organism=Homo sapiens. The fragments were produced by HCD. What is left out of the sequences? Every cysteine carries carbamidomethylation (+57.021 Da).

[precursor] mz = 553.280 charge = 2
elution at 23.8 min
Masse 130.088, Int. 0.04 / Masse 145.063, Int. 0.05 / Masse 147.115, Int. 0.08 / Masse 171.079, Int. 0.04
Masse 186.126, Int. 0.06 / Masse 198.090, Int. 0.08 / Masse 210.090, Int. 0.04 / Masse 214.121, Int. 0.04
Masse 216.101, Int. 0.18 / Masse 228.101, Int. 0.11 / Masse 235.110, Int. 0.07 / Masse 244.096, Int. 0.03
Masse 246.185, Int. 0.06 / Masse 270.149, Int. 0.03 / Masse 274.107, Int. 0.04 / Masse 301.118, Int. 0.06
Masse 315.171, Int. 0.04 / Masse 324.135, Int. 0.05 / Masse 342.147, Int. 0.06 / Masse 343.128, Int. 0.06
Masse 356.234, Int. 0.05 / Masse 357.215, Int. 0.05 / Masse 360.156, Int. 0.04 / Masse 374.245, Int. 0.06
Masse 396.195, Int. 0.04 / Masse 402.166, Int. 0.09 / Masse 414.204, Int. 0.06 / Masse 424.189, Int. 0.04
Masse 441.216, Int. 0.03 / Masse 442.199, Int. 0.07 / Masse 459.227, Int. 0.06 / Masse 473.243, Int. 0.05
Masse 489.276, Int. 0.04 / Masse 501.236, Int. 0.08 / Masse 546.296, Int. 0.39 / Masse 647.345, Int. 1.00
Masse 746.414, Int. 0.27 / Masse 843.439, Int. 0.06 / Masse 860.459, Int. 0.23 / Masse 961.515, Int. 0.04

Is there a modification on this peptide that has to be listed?
No modification to report.

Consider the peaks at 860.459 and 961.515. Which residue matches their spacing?
A difference of 101.056 is observed; it matches threonine (T), residue mass 101.048.

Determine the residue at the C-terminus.
K = lysine.

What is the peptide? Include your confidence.
GSTNVTGDQVK
Match confidence: secure
Other contenders: none

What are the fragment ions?
147.115 y1 +K; 246.185 y2 +V; 374.245 y3 +Q; 489.276 y4 +D; 546.296 y5 +G; 647.345 y6 +T; 746.414 y7 +V; 860.459 y8 +N; 961.515 y9 +T; 145.063 b2 +GS; 360.156 b4 +TN; 459.227 b5 +V; 130.088 y1-NH3; 356.234 y3-H2O; 357.215 y3-NH3; 315.171 y6-H2O^2; 843.439 y8-NH3; 228.101 b3-H2O; 342.147 b4-H2O; 343.128 b4-NH3; 441.216 b5-H2O; 442.199 b5-NH3; 186.126 int NV-CO; 198.090 int TN-H2O; 214.121 int NV; 216.101 int TN; 244.096 int DQ; 274.107 int TGD; 301.118 int GDQ; 402.166 int TGDQ

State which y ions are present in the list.
y1, y2, y3, y4, y5, y6, y7, y8 and y9.

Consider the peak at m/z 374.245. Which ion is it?
Peak m/z 374.245 -> y3: the last 3 residues (QVK), charge 1+.